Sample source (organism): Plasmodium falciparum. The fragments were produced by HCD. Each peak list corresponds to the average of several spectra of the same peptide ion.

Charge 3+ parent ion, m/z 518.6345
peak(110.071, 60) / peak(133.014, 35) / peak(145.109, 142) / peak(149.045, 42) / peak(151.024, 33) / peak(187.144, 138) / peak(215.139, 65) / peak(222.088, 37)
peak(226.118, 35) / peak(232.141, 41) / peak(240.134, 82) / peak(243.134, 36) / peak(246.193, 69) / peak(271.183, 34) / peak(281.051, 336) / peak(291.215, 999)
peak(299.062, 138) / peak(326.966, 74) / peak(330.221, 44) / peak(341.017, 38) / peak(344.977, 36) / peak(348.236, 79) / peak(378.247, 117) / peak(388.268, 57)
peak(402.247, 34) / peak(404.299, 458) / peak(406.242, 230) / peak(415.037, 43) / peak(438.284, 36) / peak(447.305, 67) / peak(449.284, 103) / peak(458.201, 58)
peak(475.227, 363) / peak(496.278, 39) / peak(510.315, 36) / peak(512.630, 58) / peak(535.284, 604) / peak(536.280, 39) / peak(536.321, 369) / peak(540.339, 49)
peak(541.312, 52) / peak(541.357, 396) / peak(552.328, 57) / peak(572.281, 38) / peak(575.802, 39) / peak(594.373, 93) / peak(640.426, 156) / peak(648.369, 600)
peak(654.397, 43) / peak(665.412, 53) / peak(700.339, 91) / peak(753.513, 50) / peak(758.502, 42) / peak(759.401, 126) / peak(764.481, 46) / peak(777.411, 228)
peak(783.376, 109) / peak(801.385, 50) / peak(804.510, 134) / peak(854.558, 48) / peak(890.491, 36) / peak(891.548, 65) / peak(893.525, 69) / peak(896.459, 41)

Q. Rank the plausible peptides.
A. (itraq4)-SENPQTLVHLK(itraq4)
Reliability: confident, 99%

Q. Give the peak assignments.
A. y1 291.215, y2 404.299, y3 541.357, y3++ 271.183, y4 640.426, y5 753.513, y6 854.558, y8++ 540.339, b1 232.141, b3 475.227, b4 572.281, b5 700.339, b6 801.385, b9++ 575.802, b3-NH3 458.201, b6-H2O 783.376, b7-H2O 896.459, prec-H2O+++ 512.630, immonium H 110.071, intact tag 145.109